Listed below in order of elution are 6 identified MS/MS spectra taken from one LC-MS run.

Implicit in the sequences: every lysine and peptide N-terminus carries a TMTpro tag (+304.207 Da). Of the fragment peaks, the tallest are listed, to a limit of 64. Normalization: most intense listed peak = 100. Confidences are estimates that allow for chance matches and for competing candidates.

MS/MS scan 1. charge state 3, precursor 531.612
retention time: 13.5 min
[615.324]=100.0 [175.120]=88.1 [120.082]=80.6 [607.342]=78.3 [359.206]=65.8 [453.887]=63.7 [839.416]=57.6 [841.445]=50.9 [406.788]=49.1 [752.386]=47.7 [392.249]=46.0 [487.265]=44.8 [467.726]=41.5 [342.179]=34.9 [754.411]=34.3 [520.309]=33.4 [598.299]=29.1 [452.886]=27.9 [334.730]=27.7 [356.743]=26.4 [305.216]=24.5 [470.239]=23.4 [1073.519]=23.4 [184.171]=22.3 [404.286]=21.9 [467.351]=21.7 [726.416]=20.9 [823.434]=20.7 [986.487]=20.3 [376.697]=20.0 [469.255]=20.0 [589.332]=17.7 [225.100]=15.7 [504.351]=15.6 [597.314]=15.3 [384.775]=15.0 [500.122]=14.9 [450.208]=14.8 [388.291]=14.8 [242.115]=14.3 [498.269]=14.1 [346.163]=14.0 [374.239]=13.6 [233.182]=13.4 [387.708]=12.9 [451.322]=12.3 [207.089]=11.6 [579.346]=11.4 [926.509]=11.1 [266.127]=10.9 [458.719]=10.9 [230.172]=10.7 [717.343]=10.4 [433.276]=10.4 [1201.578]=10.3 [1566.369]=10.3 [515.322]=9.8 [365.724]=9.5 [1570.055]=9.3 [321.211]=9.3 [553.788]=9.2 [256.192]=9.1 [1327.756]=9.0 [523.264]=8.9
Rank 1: SQSFSHQQPSR, very high, 99%
Monoisotopic mass: 1591.8028 Da; Bonds covered: 9 of 10; Protein: Trafficking protein particle complex subunit 14 (Trappc14, Q3UTZ3); Position in protein: 515-525; Order taken from the database: P9-S10
Labelled peaks: 120.08 = imm F | 175.12 = y1 | 207.09 = int SH-H2O | 225.10 = int SH | 266.13 = int HQ | 305.22 = cleaved tag | 342.18 = y3-NH3 | 359.21 = y3 | 376.70 = y6++ | 392.25 = b1 | 469.26 = y4-H2O | 470.24 = y4-NH3 | 487.27 = y4 | 520.31 = b2 | 553.79 = b7++ | 579.35 = a3 | 589.33 = b3-H2O | 597.31 = y5-H2O | 598.30 = y5-NH3 | 607.34 = b3 | 615.32 = y5 | 726.42 = a4 | 752.39 = y6 | 754.41 = b4 | 823.43 = b5-H2O | 839.42 = y7 | 841.45 = b5 | 986.49 = y8 | 1073.52 = y9 | 1201.58 = y10

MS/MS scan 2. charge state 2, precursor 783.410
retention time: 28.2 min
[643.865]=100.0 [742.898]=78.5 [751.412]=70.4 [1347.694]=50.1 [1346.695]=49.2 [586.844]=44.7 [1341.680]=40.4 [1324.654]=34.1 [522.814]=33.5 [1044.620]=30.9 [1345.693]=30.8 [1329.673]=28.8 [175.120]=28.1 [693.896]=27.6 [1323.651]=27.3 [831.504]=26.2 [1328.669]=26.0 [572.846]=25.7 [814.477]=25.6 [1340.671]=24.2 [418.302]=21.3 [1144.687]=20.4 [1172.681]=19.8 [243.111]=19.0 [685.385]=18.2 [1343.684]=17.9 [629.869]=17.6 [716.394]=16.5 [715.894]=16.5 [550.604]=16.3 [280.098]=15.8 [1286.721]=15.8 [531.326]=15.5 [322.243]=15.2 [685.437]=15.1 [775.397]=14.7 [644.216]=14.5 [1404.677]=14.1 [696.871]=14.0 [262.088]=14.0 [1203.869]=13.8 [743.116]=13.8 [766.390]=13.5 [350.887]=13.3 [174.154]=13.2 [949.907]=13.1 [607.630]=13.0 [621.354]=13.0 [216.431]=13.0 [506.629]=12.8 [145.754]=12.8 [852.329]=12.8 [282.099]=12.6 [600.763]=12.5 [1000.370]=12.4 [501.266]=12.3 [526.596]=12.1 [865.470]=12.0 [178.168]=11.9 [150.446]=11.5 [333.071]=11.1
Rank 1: LRQEVNQNM[Oxidation]N, high, 95%
Monoisotopic mass: 1564.7952 Da; Bonds covered: 5 of 9; Protein: Mitochondrial import receptor subunit TOM34 (Tomm34, Q9CYG7); Position in protein: 300-309; Order taken from the database: R2-E4, V5-N6, M9-N10
Labelled peaks: 262.09 = y2-H2O | 280.10 = y2 | 418.30 = b1 | 522.81 = b6++ | 586.84 = b7++ | 643.87 = b8++ | 685.44 = b3-NH3 | 751.41 = parent-CH4SO++ | 814.48 = b4-NH3 | 831.50 = b4 | 1044.62 = b6 | 1144.69 = a7 | 1172.68 = b7 | 1286.72 = b8

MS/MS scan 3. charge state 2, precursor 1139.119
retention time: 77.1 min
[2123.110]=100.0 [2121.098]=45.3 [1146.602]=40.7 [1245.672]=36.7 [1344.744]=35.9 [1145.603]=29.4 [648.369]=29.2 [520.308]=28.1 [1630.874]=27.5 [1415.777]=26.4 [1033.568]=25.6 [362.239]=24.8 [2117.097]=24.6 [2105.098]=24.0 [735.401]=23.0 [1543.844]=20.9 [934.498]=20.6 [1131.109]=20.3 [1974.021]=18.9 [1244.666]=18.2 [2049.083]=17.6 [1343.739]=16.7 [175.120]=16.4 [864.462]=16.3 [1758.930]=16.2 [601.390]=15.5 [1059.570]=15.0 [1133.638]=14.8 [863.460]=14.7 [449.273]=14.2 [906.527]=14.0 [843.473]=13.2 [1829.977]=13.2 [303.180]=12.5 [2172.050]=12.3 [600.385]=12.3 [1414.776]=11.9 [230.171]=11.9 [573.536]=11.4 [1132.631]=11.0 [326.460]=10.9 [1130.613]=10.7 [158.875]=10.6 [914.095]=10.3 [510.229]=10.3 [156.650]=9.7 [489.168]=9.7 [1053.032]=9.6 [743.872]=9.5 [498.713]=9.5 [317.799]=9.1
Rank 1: GSAQSQAVVSSQNEALLGAR, very high, 99%
Monoisotopic mass: 2276.2045 Da; Bonds covered: 13 of 19; Protein: Armadillo repeat containing, X-linked 4 (Armcx4, E9PWM3); Position in protein: 827-846; Order taken from the database: S10-Q12, N13-E14, A15-L17, G18-A19
Labelled peaks: 175.12 = y1 | 303.18 = y3 | 362.24 = b1 | 449.27 = b2 | 520.31 = b3 | 600.39 = y6 | 648.37 = b4 | 735.40 = b5 | 843.47 = y8 | 863.46 = b6 | 934.50 = b7 | 1033.57 = b8 | 1130.61 = parent-NH3++ | 1131.11 = parent-NH3++ iso1 | 1132.63 = b9 | 1133.64 = b9 iso1 | 1145.60 = y11 | 1146.60 = y11 iso1 | 1244.67 = y12 | 1343.74 = y13 | 1414.78 = y14

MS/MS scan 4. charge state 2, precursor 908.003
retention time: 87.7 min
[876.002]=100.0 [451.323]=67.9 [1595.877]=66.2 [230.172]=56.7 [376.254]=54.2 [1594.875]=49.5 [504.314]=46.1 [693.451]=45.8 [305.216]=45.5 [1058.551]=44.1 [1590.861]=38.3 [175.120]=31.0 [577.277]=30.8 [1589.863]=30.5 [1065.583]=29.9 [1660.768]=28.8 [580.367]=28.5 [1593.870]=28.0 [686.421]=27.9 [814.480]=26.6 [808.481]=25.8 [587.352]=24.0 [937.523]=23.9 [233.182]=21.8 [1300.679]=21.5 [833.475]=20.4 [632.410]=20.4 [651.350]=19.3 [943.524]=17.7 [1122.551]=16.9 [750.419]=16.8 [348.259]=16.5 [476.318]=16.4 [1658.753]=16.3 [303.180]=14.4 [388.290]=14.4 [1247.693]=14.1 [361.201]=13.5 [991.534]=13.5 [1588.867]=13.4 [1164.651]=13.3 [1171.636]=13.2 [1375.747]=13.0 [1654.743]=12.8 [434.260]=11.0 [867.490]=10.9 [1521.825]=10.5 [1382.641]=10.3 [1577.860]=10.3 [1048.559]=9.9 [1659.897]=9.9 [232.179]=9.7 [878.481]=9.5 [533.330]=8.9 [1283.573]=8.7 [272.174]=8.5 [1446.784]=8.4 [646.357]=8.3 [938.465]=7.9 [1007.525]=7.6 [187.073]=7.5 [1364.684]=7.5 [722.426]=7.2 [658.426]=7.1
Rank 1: AQM[Oxidation]VQEDLEK, very high, 99%
Monoisotopic mass: 1813.9741 Da; Bonds covered: 9 of 9; Protein: Moesin (Msn, P26041); Position in protein: 449-458; Order taken from the database: none
Labelled peaks: 305.22 = cleaved tag | 348.26 = a1 | 376.25 = b1 | 451.32 = y1 | 476.32 = a2 | 504.31 = b2 | 580.37 = y2 | 587.35 = b3-CH4SO | 651.35 = b3 | 686.42 = b4-CH4SO | 693.45 = y3 | 722.43 = a4 | 750.42 = b4 | 808.48 = y4 | 814.48 = b5-CH4SO | 876.00 = parent-CH4SO++ | 878.48 = b5 | 937.52 = y5 | 943.52 = b6-CH4SO | 1007.53 = b6 | 1048.56 = y6-NH3 | 1058.55 = b7-CH4SO | 1065.58 = y6 | 1122.55 = b7 | 1164.65 = y7 | 1171.64 = b8-CH4SO | 1247.69 = y8-CH4SO | 1300.68 = b9-CH4SO | 1364.68 = b9 | 1375.75 = y9-CH4SO

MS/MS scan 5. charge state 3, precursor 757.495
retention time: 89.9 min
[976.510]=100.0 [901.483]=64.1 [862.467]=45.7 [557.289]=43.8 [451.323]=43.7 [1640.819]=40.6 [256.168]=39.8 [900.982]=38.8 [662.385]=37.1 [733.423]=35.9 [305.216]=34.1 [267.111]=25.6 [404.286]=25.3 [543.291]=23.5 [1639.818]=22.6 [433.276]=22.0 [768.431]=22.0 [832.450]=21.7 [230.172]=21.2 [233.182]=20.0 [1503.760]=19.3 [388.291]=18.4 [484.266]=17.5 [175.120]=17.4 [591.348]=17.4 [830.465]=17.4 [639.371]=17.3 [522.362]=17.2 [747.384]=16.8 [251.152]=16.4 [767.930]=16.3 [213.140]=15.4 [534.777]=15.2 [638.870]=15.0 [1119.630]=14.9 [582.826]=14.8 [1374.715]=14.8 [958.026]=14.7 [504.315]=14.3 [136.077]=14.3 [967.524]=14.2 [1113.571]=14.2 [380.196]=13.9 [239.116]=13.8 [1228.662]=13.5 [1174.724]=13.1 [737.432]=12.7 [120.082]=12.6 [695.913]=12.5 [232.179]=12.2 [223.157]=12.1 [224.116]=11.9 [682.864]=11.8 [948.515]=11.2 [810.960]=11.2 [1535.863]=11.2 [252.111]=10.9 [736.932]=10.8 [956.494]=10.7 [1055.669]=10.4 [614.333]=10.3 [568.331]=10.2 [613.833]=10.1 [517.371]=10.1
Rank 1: VIFKPTVVQQAK, high, 90%
Monoisotopic mass: 2269.4344 Da; Bonds covered: 5 of 11; Order taken from the database: F3-K4, P5-Q10
Labelled peaks: 120.08 = imm F | 305.22 = cleaved tag | 404.29 = b1 | 451.32 = y1 | 517.37 = b2 | 522.36 = y2 | 1174.72 = y8

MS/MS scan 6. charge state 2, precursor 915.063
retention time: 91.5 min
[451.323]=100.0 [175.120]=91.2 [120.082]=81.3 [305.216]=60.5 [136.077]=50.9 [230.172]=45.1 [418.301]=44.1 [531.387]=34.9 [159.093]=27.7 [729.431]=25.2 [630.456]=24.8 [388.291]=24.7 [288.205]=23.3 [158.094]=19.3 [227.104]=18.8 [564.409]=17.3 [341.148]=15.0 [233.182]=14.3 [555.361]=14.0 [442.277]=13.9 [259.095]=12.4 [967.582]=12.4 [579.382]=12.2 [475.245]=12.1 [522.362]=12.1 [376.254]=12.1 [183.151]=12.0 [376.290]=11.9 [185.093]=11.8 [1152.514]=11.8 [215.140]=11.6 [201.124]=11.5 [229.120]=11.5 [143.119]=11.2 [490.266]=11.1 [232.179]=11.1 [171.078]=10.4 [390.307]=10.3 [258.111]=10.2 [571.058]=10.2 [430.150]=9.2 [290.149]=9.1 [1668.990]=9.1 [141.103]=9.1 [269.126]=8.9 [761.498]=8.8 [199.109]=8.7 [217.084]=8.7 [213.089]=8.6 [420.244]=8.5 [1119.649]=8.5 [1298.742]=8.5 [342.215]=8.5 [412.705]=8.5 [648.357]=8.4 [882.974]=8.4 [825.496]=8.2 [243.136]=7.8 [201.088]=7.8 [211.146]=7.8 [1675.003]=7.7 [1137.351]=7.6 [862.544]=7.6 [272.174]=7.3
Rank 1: LLVMTSTSLQK, very high, 99%
Monoisotopic mass: 1828.0989 Da; Bonds covered: 7 of 10; Protein: Huntingtin-interacting protein 1-related protein (Hip1r, Q9JKY5); Position in protein: 836-846; Order taken from the database: S6-L9
Labelled peaks: 305.22 = cleaved tag | 390.31 = a1 | 418.30 = b1 | 451.32 = y1 | 531.39 = b2 | 579.38 = y2 | 630.46 = b3 | 761.50 = b4 | 862.54 = b5 | 967.58 = y6 | 1119.65 = b8-H2O | 1298.74 = y9

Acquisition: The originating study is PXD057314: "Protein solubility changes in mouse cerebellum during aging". The material is from Mus musculus. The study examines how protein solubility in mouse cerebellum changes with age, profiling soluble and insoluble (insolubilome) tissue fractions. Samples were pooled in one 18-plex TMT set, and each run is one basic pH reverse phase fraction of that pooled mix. Tissue fractions separated on short gels, in-gel trypsin digestion, TMT 18-plex labelling, pooling, basic pH RP offline fractionation, then nano C18 RP LC-MS/MS (90 min) on Orbitrap Exploris 480 in data-dependent HCD mode. The protease used was trypsin. Fragment spectra were generated by HCD and measured on Orbitrap Exploris 480.